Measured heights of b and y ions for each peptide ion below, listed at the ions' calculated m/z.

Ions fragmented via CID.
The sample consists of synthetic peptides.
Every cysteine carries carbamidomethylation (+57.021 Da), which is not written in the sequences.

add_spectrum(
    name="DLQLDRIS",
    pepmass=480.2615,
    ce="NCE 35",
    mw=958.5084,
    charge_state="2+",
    mz_array=[219.134, 229.118, 245.635, 302.177, 357.177, 366.206, 371.198, 375.235, 422.748, 427.740, 470.261, 490.262, 585.288, 603.346, 731.405, 741.389, 844.489, 854.473],
    intensity_array=[14, 23, 4, 2, 51, 64, 20, 11, 6, 61, 100, 40, 13, 62, 42, 46, 1, 39],
    ion=["y2", "b2", "y4²⁺", "y5²⁺", "b3", "y6²⁺", "b6²⁺", "y3", "y7²⁺", "b7²⁺", "b4", "y4", "b5", "y5", "y6", "b6", "y7", "b7"]
)

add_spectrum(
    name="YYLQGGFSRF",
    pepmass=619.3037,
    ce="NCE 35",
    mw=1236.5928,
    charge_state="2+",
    mz_array=[322.187, 327.134, 399.698, 409.219, 440.218, 456.240, 536.764, 537.772, 556.288, 568.277, 613.309, 670.331, 682.320, 798.389, 829.388, 911.473, 916.420, 1072.521, 1074.537],
    intensity_array=[6, 62, 1, 16, 24, 26, 33, 15, 10, 23, 14, 100, 3, 64, 7, 72, 2, 3, 2],
    ion=["y2", "b2", "y7²⁺", "y3", "b3", "y8²⁺", "b9²⁺", "y9²⁺", "y4", "b4", "y5", "y6", "b6", "y7", "b7", "y8", "b8", "b9", "y9"]
)

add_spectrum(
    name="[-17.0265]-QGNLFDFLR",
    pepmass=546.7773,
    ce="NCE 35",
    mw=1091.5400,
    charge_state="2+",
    mz_array=[175.119, 283.104, 288.203, 396.188, 435.271, 462.751, 491.261, 658.283, 697.367, 805.352, 810.451, 918.436],
    intensity_array=[24, 27, 27, 86, 52, 4, 2, 23, 100, 21, 4, 48],
    ion=["y1", "b3", "y2", "b4", "y3", "y7²⁺", "y8²⁺", "b6", "y5", "b7", "y6", "b8"]
)

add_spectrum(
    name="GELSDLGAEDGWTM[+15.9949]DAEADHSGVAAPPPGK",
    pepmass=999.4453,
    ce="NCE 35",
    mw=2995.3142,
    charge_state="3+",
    mz_array=[301.187, 387.187, 398.240, 495.293, 502.214, 566.330, 602.309, 615.298, 637.367, 672.320, 702.349, 743.357, 759.863, 793.457, 833.380, 872.400, 880.489, 883.904, 976.944, 987.427, 1005.455, 1017.548, 1044.448, 1058.924, 1062.968, 1102.440, 1127.490, 1163.008, 1180.485, 1191.519, 1203.612, 1216.003, 1230.527, 1251.522, 1300.048, 1305.574, 1331.575, 1332.654, 1403.691, 1405.632, 1478.610],
    intensity_array=[1, 2, 3, 17, 3, 4, 2, 11, 3, 6, 2, 8, 3, 5, 2, 6, 7, 22, 12, 17, 5, 3, 4, 1, 32, 2, 33, 29, 1, 100, 2, 3, 4, 12, 2, 16, 1, 1, 3, 2, 2],
    ion=["y3", "b4", "y4", "y5", "b5", "y6", "y13²⁺", "b6", "y7", "b7", "y15²⁺", "b8", "y16²⁺", "y9", "y17²⁺", "b9", "y10", "y18²⁺", "y19²⁺", "b10", "y20²⁺", "y11", "b11", "b20²⁺", "y21²⁺", "b21²⁺", "y22²⁺", "y23²⁺", "b23²⁺", "y24²⁺", "y13", "b24²⁺", "b12", "b25²⁺", "b26²⁺", "y26²⁺", "b13", "y14", "y15", "y28²⁺", "b14"]
)

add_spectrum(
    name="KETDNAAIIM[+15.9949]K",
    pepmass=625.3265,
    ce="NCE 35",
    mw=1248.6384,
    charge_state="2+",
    mz_array=[258.145, 294.148, 294.635, 330.153, 359.193, 388.720, 407.232, 422.214, 446.234, 474.219, 478.756, 496.758, 520.316, 552.274, 561.279, 588.262, 591.353, 659.299, 662.391, 730.337, 843.421, 891.460, 956.505, 1103.540, 1121.551],
    intensity_array=[22, 46, 5, 1, 3, 4, 100, 3, 2, 8, 4, 2, 49, 12, 7, 53, 37, 20, 53, 39, 96, 3, 55, 23, 4],
    ion=["b2", "y2", "b5²⁺", "b6²⁺", "b3", "y7²⁺", "y3", "b8²⁺", "y8²⁺", "b4", "b9²⁺", "y9²⁺", "y4", "b10²⁺", "y10²⁺", "b5", "y5", "b6", "y6", "b7", "b8", "y8", "b9", "b10", "y10"]
)

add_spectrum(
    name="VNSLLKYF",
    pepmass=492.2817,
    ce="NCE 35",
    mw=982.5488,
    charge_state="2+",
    mz_array=[166.086, 214.119, 301.151, 328.211, 329.150, 342.210, 409.742, 414.235, 442.747, 457.245, 527.319, 570.329, 655.414, 683.413, 770.445, 818.477, 884.488],
    intensity_array=[71, 70, 19, 3, 50, 4, 79, 29, 16, 56, 31, 77, 45, 27, 100, 96, 11],
    ion=["y1", "b2", "b3", "b6²⁺", "y2", "y5²⁺", "b7²⁺", "b4", "y7²⁺", "y3", "b5", "y4", "b6", "y5", "y6", "b7", "y7"]
)

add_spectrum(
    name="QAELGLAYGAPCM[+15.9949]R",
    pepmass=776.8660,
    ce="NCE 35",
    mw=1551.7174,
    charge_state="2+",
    mz_array=[329.146, 442.230, 482.185, 499.251, 556.255, 579.238, 612.335, 650.275, 677.318, 683.372, 707.296, 712.837, 846.436, 870.360, 903.457, 941.397, 974.494, 1054.481, 1111.502, 1224.586, 1353.629, 1378.613],
    intensity_array=[3, 2, 15, 2, 1, 100, 9, 17, 3, 14, 60, 1, 24, 46, 11, 36, 51, 7, 18, 6, 3, 2],
    ion=["b3", "b4", "y3", "b5", "y10²⁺", "y4", "b6", "y5", "y12²⁺", "b7", "y6", "y13²⁺", "b8", "y7", "b9", "y8", "b10", "y9", "y10", "y11", "y12", "b13"]
)

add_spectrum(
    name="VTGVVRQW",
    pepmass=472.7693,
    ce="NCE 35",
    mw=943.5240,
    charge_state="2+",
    mz_array=[201.123, 205.097, 258.145, 294.666, 333.156, 344.200, 357.213, 370.724, 372.711, 423.235, 456.282, 489.257, 588.325, 612.383, 687.394, 740.441, 744.415, 845.463],
    intensity_array=[34, 39, 8, 3, 6, 1, 36, 11, 10, 23, 18, 32, 87, 11, 6, 47, 100, 10],
    ion=["b2", "y1", "b3", "y4²⁺", "y2", "y5²⁺", "b4", "b7²⁺", "y6²⁺", "y7²⁺", "b5", "y3", "y4", "b6", "y5", "b7", "y6", "y7"]
)

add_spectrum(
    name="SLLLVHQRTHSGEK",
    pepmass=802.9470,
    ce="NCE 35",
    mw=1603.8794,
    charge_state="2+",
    mz_array=[314.207, 333.177, 420.209, 427.292, 471.741, 524.817, 526.360, 540.271, 557.268, 589.805, 593.346, 636.862, 646.347, 658.315, 663.419, 665.373, 702.889, 729.894, 759.431, 791.477, 814.417, 942.475, 947.578, 1048.626, 1079.534, 1178.603, 1185.685, 1272.717, 1291.687, 1458.781],
    intensity_array=[22, 7, 18, 14, 1, 1, 10, 16, 12, 11, 8, 11, 23, 11, 17, 11, 19, 100, 16, 12, 19, 33, 14, 15, 69, 20, 27, 1, 6, 1],
    ion=["b3", "y3", "y4", "b4", "y8²⁺", "b9²⁺", "b5", "y9²⁺", "y5", "y10²⁺", "b10²⁺", "b11²⁺", "y11²⁺", "y6", "b6", "b12²⁺", "y12²⁺", "b13²⁺", "y13²⁺", "b7", "y7", "y8", "b8", "b9", "y9", "y10", "b10", "b11", "y11", "b13"]
)

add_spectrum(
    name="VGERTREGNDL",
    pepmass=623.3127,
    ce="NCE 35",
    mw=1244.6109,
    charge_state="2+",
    mz_array=[350.198, 414.720, 442.241, 480.746, 500.252, 543.289, 545.268, 557.765, 573.779, 804.385],
    intensity_array=[2, 6, 2, 10, 4, 1, 3, 100, 2, 2],
    ion=["b6²⁺", "b7²⁺", "b4", "y8²⁺", "b9²⁺", "b5", "y9²⁺", "b10²⁺", "y10²⁺", "y7"]
)

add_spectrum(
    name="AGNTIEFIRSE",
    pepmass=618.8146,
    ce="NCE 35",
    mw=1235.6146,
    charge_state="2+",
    mz_array=[235.092, 243.109, 326.177, 344.156, 390.698, 391.194, 457.241, 497.764, 501.772, 504.278, 545.288, 554.785, 583.296, 586.283, 651.346, 733.352, 780.389, 846.436, 893.473, 994.520, 1002.537, 1089.569],
    intensity_array=[9, 2, 7, 7, 1, 55, 20, 2, 6, 22, 9, 7, 4, 15, 33, 12, 100, 17, 20, 6, 25, 4],
    ion=["y2", "b3", "y5²⁺", "b4", "y6²⁺", "y3", "b5", "y8²⁺", "b9²⁺", "y4", "b10²⁺", "y9²⁺", "y10²⁺", "b6", "y5", "b7", "y6", "b8", "y7", "y8", "b9", "b10"]
)

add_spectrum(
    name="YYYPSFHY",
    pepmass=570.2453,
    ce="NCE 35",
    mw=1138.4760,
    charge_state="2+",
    mz_array=[182.081, 319.140, 327.134, 407.182, 466.208, 479.708, 488.714, 490.197, 553.241, 587.250, 650.293, 813.357, 958.409, 976.420],
    intensity_array=[7, 2, 54, 11, 2, 25, 8, 35, 9, 1, 85, 100, 10, 4],
    ion=["y1", "y2", "b2", "y6²⁺", "y3", "b7²⁺", "y7²⁺", "b3", "y4", "b4", "y5", "y6", "b7", "y7"]
)

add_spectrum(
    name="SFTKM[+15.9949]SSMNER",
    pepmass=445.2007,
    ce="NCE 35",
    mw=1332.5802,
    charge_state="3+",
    mz_array=[175.119, 235.108, 275.126, 304.162, 318.642, 336.155, 349.663, 362.158, 393.179, 418.204, 435.676, 458.699, 464.250, 499.723, 515.720, 549.245, 550.247, 580.242, 623.781, 636.277, 785.350],
    intensity_array=[2, 10, 2, 2, 2, 2, 1, 2, 5, 20, 25, 1, 1, 8, 2, 17, 100, 1, 2, 1, 1],
    ion=["y1", "b2", "y4²⁺", "y2", "y5²⁺", "b3", "b6²⁺", "y6²⁺", "b7²⁺", "y3", "y7²⁺", "b8²⁺", "b4", "y8²⁺", "b9²⁺", "y4", "y9²⁺", "b10²⁺", "y10²⁺", "y5", "b7"]
)

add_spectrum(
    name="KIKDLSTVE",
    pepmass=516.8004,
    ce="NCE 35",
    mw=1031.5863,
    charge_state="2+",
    mz_array=[148.060, 242.186, 243.158, 247.129, 299.700, 343.216, 348.177, 370.281, 393.740, 435.209, 443.274, 452.753, 485.308, 548.293, 598.392, 663.320, 685.424, 786.472, 791.415, 885.540, 904.499],
    intensity_array=[9, 13, 3, 29, 1, 1, 5, 21, 3, 13, 100, 11, 31, 16, 32, 3, 29, 38, 32, 52, 36],
    ion=["y1", "b2", "b4²⁺", "y2", "b5²⁺", "b6²⁺", "y3", "b3", "b7²⁺", "y4", "b8²⁺", "y8²⁺", "b4", "y5", "b5", "y6", "b6", "b7", "y7", "b8", "y8"]
)